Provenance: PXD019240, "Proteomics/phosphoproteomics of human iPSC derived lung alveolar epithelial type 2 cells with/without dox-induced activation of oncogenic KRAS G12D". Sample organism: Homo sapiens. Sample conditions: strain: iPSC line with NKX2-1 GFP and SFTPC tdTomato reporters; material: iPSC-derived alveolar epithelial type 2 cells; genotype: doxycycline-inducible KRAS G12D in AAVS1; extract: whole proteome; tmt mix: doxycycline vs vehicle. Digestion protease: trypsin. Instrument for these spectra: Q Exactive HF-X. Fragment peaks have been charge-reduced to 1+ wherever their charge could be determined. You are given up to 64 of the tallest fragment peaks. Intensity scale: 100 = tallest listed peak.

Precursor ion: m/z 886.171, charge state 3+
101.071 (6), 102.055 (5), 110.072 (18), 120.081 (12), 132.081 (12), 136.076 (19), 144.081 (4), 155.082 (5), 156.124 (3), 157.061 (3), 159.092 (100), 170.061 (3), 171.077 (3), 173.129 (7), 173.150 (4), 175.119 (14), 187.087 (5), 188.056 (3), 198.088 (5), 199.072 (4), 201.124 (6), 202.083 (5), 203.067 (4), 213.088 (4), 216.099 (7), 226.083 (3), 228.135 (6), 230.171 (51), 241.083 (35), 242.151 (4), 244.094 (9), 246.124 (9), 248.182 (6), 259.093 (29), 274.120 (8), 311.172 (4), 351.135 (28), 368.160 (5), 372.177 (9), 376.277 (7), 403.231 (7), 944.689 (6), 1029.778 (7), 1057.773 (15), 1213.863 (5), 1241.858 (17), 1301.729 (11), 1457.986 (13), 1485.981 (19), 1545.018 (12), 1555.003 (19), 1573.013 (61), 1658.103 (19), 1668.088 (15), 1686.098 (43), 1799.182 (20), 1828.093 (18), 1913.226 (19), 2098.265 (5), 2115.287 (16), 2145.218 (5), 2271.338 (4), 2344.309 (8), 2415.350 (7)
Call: [TMT6plex]-K[TMT6plex]K[TMT6plex]LPSPFSLLNSDSSWY
Match probability: 0.99
Not ruled out: none close
PTMs: a TMT 6/10/11-plex tag on the N-terminus, a TMT 6/10/11-plex tag on K1 and a TMT 6/10/11-plex tag on K2; Theoretical neutral mass: 2655.4881 Da; Explained intensity: 65%; Backbone bonds with an ion: 10 of 16; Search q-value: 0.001; Protein: Rhophilin-2 (RHPN2, Q8IUC4); Protein positions: 670-686; Protein's organism: Homo sapiens; Measured neutral mass: 2655.491 Da; Residues whose order the peaks leave open: K1-K2, P4-S5, P6-F7, S12-D13, W16-Y17
Fragment matches: 159.092 imm(W), 1573.013 b8, 230.171 whole tag, 1686.098 b9, 1799.182 b10, 1658.103 a9, 1913.226 b11, 1485.981 b7, 1555.003 b8-H2O, 136.076 imm(Y), 1241.858 b5, 2115.287 b13, 1668.088 b9-H2O, 1057.773 b3, 1457.986 a7, 1545.018 a8, 120.081 imm(F), 246.124 int. SW-CO, 274.120 int. SW, 1029.778 a3, 173.129 int. SL-CO, 228.135 int. LN, 944.689 b2, 201.124 int. SL, 2098.265 b13-NH3, 1213.863 a5, 202.083 int. NS, 368.160 y2, 2271.338 b15-H2O, 203.067 int. SD